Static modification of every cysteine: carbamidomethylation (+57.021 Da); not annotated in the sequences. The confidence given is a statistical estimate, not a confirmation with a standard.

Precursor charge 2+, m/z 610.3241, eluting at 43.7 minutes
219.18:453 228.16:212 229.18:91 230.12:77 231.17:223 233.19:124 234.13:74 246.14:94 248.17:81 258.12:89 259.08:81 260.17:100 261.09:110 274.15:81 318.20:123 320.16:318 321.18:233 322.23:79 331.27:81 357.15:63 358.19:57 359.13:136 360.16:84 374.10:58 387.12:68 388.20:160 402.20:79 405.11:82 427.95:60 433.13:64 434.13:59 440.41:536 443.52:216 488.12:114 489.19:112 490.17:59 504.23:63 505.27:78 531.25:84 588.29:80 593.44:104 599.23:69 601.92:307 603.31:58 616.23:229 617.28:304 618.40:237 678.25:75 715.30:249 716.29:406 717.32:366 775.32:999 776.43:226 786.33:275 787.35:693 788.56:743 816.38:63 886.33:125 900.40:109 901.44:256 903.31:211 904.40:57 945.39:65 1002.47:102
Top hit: GDFLAVQ(+0.98)EIAR
Probability: 85%
Other candidates: nothing close
Modified residues: deamidation on Q7 | Mass error: +7.5 ppm | Share of listed intensity explained: 26% | Bond coverage: 7 of 10 | Protein: 2-isopropylmalate synthase (leuA, P94565) | Protein positions: 52-62 | Organism: Bacillus subtilis
Identified fragments: {"787.35": "y7", "716.29": "y6", "320.16": "b3", "617.28": "y5", "715.30": "b7-17", "228.16": "y2-18", "359.13": "y3", "488.12": "y4", "900.40": "y8", "246.14": "y2", "405.11": "a4", "599.23": "y5-18", "433.13": "b4", "504.23": "b5", "603.31": "b6"}

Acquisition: Biological source: Bacillus subtilis subsp. subtilis NCIB 3610 = ATCC 6051 = DSM 10. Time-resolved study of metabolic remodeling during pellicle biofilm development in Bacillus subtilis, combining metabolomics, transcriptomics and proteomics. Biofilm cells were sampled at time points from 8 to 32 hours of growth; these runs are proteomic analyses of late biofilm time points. Sample conditions: strain: NCIB 3610; material: pellicle biofilm cells; time: 32 h. Proteins were subjected to digestion with trypsin. Peptide fragmentation: HCD. Low-resolution MS/MS; allow 0.5 m/z on fragment masses.